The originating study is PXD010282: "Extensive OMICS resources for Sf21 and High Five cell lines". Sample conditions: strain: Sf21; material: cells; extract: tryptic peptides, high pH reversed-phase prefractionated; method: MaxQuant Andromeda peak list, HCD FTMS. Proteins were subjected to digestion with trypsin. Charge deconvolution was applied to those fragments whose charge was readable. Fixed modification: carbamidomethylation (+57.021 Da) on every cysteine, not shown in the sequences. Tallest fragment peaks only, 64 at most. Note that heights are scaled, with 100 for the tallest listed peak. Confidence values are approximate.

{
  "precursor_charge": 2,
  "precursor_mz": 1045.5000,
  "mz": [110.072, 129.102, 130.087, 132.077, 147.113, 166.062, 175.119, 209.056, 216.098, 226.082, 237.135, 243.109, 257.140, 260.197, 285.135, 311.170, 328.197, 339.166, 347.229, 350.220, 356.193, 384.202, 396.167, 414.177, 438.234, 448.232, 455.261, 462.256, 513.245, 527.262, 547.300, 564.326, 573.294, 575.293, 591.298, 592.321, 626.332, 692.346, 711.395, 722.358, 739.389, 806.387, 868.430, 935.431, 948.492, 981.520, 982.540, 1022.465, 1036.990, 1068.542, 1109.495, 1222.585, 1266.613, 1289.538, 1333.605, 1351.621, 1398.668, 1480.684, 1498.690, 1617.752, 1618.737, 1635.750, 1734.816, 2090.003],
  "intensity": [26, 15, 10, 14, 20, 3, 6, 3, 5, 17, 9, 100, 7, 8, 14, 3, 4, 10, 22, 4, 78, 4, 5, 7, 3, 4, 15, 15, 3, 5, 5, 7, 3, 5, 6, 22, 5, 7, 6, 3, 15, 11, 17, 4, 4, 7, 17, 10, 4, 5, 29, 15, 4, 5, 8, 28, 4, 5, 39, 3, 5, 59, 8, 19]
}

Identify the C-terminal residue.
Lysine, i.e. K.

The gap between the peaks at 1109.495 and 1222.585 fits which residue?
The step is 113.090; leucine or isoleucine (L/I) has residue mass 113.084 and matches it.

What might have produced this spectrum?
{"NQLVHFEISSENTEDSLK": 0.90}

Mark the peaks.
m/z 243.109: b2
m/z 356.193: b3
m/z 1635.750: y14
m/z 1498.690: y13
m/z 1109.495: y10
m/z 1351.621: y12
m/z 110.072: Imm-H
m/z 347.229: y3
m/z 592.321: b5
m/z 147.113: y1
m/z 2090.003: prec
m/z 226.082: b2-17
m/z 868.430: b7
m/z 455.261: b4
m/z 462.256: y4
m/z 1222.585: y11
m/z 129.102: y1-18
m/z 739.389: b6
m/z 285.135: internal HF
m/z 806.387: y7
m/z 339.166: b3-17
m/z 1022.465: y9
m/z 130.087: y1-17
m/z 237.135: internal VH
m/z 260.197: y2
m/z 1333.605: y12-18
m/z 1734.816: y15
m/z 981.520: b8
m/z 414.177: internal HFE
m/z 564.326: a5
m/z 257.140: internal HF-28
m/z 692.346: y6
m/z 591.298: y5
m/z 711.395: a6
m/z 527.262: internal HFEI
m/z 1618.737: y14-17
m/z 396.167: internal HFE-18
m/z 575.293: b5-17
m/z 1480.684: y13-18
m/z 216.098: internal NT
m/z 1068.542: b9
m/z 350.220: internal LVH
m/z 328.197: a3
m/z 1036.990: prec-17(2+)
m/z 1266.613: b11-18
m/z 384.202: internal VHF
m/z 935.431: y8
m/z 1398.668: b12
m/z 438.234: b4-17
m/z 1617.752: y14-18
m/z 722.358: b6-17
m/z 513.245: internal VHFE

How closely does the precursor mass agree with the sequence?
The calculated m/z equals 1045.5055; accordingly, the error equals -5.2 ppm.

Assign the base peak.
Peak at m/z 243.109, assigned b2: the first 2 residues (NQ), charge 1+.

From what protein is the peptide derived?
Uncharacterized protein LOC118271762 (LOC118271762, A0A9R0D7X1, Spodoptera frugiperda), residues 696 to 713; it is shared, with other genes numbering 1.

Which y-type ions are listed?
y1, y2, y3, y4, y5, y6, y7, y8, y9, y10, y11, y12, y13, y14 and y15.